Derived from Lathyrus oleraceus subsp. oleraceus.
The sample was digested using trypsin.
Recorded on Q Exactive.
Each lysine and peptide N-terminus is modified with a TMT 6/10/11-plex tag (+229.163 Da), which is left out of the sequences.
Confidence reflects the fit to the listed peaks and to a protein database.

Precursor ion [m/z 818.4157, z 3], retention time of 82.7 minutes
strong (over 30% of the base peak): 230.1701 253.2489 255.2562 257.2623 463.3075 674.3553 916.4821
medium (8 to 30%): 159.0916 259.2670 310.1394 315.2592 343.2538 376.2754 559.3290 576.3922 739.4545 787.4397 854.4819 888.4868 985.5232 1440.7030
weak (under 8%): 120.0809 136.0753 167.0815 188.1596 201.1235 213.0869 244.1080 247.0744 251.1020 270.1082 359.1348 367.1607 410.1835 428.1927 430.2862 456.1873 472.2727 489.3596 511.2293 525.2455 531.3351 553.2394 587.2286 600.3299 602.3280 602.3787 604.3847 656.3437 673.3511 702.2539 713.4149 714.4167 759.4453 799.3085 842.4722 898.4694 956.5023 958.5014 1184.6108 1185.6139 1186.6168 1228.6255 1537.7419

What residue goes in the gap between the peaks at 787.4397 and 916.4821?
Delta = 129.0424; match: glutamate (E) (residue mass 129.0426).

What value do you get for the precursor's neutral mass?
The neutral mass is 2452.225 Da, from (m/z − 1.00728) × 3.

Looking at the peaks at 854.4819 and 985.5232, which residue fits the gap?
A residue mass of 131.0405, that of methionine (M), matches the observed gap of 131.0413.

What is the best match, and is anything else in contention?
ISEDIEPPN(deam)GWMDYLSK
Confidence: 98%

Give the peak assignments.
136.08 = immonium Y | 159.09 = immonium W | 201.12 = internal LS | 213.09 = internal PN(deam) | 230.17 = intact tag | 244.11 = internal GW | 247.07 = internal MD | 270.11 = internal PN(deam)G | 310.14 = internal PPN(deam) | 315.26 = a_1 | 343.25 = b_1 | 359.13 = internal N(deam)GW | 367.16 = internal PPN(deam)G | 376.28 = y_1 | 430.29 = b_2 | 456.19 = internal PN(deam)GW | 463.31 = y_2 | 531.34 = a_3 | 553.24 = internal PPN(deam)GW | 559.33 = b_3 | 576.39 = y_3 | 587.23 = internal PN(deam)GWM | 656.34 = b_4-H2O | 674.36 = b_4 | 702.25 = internal PN(deam)GWMD | 739.45 = y_4 | 759.45 = a_5 | 787.44 = b_5 | 854.48 = y_5 | 888.49 = a_6 | 898.47 = b_6-H2O | 916.48 = b_6 | 985.52 = y_6 | 1228.63 = y_8 | 1440.70 = y_10 | 1537.74 = y_11